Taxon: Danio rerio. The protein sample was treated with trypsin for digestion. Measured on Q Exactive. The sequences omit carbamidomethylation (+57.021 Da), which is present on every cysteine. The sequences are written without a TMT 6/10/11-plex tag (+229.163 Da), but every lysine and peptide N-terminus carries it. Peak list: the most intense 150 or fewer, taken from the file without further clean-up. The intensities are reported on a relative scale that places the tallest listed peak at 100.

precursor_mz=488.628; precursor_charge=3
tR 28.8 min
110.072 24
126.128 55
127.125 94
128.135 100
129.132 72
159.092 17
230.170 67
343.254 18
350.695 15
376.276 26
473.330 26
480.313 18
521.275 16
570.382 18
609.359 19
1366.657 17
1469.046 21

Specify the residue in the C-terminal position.
Residue: lysine (K).

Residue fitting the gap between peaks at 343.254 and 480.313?
The residue mass of histidine (H) is 137.059, which matches the gap of 137.059.

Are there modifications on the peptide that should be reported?
Negative.

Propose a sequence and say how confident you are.
IHEWVPPK
Estimated probability: 99%

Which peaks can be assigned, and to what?
110.072 H immonium, 126.128 tag reporter, 127.125 tag reporter, 128.135 tag reporter, 129.132 tag reporter, 159.092 W immonium, 230.170 cleaved tag, 343.254 b1, 376.276 y1, 473.330 y2, 480.313 b2, 570.382 y3, 609.359 b3

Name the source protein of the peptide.
NADH dehydrogenase [ubiquinone] 1 alpha subcomplex subunit 12 (ndufa12, Q498W6), residues 135 to 142.

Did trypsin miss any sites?
None present.

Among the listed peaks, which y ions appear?
y1, y2 and y3.

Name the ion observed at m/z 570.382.
m/z 570.382 is identified as y3, representing the last 3 residues (PPK), charge 1+.